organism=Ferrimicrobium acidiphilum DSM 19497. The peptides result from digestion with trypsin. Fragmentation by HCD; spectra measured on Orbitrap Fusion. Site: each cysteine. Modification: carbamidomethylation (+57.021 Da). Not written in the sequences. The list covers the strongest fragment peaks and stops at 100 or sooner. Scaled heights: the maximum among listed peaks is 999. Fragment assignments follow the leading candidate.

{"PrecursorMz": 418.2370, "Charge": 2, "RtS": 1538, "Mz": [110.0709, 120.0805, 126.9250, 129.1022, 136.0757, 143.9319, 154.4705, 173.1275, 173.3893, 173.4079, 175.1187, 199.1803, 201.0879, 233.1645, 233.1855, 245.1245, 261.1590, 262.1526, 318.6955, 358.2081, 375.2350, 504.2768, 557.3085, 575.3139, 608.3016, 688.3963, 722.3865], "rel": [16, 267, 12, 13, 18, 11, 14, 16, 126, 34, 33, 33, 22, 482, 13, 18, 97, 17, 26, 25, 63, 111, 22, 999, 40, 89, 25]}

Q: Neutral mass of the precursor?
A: 834.459 Da, where the mass equals 2 times (m/z − 1.00728).

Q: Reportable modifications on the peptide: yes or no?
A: The answer is no.

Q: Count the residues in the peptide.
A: Its length is 7 residues.

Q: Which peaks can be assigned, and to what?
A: y_1 (175.1187); y_2 (262.1526); y_3 (375.2350); y_4 (504.2768); y_5 (575.3139); y_6 (688.3963); b_2 (261.1590); y_2-NH3 (245.1245); y_3-NH3 (358.2081); y_5-H2O (557.3085); a_2 (233.1645); int AE (201.0879); Imm-F (120.0805)

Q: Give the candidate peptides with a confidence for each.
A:
1. FIAELSR (0.99)

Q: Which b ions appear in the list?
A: b2.

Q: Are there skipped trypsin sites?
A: No missed cleavages.

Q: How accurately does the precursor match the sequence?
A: With a calculated m/z of 418.2373, the error comes to -0.6 ppm.